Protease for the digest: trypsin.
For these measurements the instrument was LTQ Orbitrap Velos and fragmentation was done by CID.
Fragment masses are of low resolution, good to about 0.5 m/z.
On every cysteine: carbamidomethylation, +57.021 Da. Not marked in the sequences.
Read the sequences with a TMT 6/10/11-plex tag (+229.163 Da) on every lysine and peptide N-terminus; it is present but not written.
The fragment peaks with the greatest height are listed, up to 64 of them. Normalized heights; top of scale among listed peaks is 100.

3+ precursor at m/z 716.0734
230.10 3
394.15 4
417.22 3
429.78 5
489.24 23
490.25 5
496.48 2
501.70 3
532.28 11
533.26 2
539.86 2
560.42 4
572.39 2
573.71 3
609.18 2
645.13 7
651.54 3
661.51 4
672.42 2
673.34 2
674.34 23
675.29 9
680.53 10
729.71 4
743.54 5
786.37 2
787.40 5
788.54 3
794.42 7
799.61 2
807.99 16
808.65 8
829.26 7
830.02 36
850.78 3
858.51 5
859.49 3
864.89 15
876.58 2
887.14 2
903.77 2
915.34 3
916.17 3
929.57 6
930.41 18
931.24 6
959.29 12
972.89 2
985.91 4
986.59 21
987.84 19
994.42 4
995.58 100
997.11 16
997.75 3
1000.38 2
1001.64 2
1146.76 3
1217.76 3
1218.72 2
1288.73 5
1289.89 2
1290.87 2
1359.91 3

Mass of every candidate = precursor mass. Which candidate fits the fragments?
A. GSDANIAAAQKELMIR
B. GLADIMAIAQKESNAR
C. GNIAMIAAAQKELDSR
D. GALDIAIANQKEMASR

A.

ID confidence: 99%
Ions assigned:
489.24,b3
490.25,b3 M+1
532.28,y4
533.26,y4 M+1
560.42,b4
661.51,y5
674.34,b5
675.29,b5 M+1
680.53,y10²⁺
743.54,b11²⁺
787.40,b6
788.54,b6 M+1
807.99,b12²⁺
858.51,b7
859.49,b7 M+1
864.89,b13²⁺
887.14,y14²⁺
929.57,b8
930.41,y15²⁺ or b14²⁺
986.59,b15²⁺
1001.64,y6-NH3
1146.76,y7
1217.76,y8
1218.72,y8 M+1
1288.73,y9
1289.89,y9 M+1
1359.91,y10